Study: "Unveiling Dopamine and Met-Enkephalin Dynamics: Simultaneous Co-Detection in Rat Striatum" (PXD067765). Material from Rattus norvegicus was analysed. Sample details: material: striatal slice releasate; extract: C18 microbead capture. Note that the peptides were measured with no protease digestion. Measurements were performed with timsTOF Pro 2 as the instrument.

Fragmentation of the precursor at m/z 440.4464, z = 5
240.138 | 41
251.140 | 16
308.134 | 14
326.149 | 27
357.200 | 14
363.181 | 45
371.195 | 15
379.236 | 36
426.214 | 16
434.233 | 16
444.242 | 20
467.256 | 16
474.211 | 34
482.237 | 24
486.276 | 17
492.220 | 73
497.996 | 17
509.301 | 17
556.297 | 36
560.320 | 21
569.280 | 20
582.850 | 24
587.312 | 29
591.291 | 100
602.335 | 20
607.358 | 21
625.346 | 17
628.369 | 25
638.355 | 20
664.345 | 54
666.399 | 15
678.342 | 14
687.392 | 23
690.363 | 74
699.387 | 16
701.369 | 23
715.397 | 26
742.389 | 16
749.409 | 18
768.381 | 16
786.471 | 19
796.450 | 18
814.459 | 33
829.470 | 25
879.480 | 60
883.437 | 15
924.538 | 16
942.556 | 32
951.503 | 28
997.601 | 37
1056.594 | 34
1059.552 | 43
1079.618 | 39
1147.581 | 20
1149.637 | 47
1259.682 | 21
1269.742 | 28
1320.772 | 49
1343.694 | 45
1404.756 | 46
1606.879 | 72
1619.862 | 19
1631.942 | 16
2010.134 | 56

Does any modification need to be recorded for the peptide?
No modifications to list.

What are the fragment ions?
- 363.18: y3
- 492.22: y4
- 591.29: y5
- 690.36: y6
- 1404.76: y12
- 1631.94: y14
- 2010.13: y17
- 326.15: b3
- 666.40: b6
- 474.21: y4-H2O
- 308.13: b3-H2O
- 625.35: b11-H2O^2
- 444.24: int(VKSE)

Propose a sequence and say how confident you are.
STHIKVKSEEKIKVVEKSE, 99%